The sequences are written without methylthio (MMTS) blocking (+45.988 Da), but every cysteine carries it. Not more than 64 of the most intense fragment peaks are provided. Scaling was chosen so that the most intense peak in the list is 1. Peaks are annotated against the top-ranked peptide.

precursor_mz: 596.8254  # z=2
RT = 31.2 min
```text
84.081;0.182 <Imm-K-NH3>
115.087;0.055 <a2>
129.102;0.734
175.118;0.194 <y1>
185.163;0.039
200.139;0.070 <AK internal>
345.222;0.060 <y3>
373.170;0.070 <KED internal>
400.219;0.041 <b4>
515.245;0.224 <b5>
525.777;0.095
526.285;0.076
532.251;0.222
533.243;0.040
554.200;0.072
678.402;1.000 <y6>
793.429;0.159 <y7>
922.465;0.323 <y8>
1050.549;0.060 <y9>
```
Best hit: AAKEDPHVAVR (prob. 99%)
Molecular formula: C51H85N17O16; Calculated mass: 1191.6360 Da; Mass error: +0.2 ppm; Cleavages seen: 6 of 10; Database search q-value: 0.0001; Species: Saccharomyces cerevisiae

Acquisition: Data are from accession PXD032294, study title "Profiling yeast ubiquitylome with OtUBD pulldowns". Origin (species): Saccharomyces cerevisiae. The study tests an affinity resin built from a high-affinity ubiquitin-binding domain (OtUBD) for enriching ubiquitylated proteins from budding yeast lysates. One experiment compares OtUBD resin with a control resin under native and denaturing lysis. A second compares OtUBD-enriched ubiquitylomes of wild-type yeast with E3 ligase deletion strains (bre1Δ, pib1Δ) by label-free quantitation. Sample details: material: whole cell lysate, affinity pulldown eluate; medium: YPD; time: mid-exponential phase. Proteins were cut into peptides with trypsin. The data come from Q Exactive.